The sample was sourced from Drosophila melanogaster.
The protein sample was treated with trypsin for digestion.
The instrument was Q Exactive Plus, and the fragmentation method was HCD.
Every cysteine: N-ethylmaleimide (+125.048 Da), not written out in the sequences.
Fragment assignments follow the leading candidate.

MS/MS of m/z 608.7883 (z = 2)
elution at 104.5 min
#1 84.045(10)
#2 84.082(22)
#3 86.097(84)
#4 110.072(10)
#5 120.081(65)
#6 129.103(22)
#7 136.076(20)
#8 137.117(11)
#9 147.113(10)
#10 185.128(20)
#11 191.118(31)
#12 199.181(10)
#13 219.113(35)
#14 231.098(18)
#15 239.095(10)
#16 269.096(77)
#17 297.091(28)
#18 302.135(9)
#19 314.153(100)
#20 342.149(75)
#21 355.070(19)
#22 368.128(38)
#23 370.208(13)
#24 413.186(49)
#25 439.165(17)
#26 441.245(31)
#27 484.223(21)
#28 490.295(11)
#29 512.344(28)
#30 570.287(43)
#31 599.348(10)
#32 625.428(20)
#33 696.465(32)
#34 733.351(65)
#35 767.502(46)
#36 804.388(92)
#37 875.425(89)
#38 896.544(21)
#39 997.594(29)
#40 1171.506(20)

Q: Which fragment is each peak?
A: 314.15 [a(2)] | 804.39 [y(7)] | 875.43 [y(8)] | 86.10 [Imm-L/I] | 342.15 [b(2)] | 733.35 [y(6)] | 413.19 [b(3)] | 570.29 [y(5)] | 441.25 [y(4)] | 484.22 [b(4)] | 136.08 [Imm-Y] | 185.13 [y(1)] | 370.21 [y(3)] | 84.05 [Imm-E-H2O]

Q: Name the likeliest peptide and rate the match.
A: CLAAYEAANR(+10) (prob. 99%)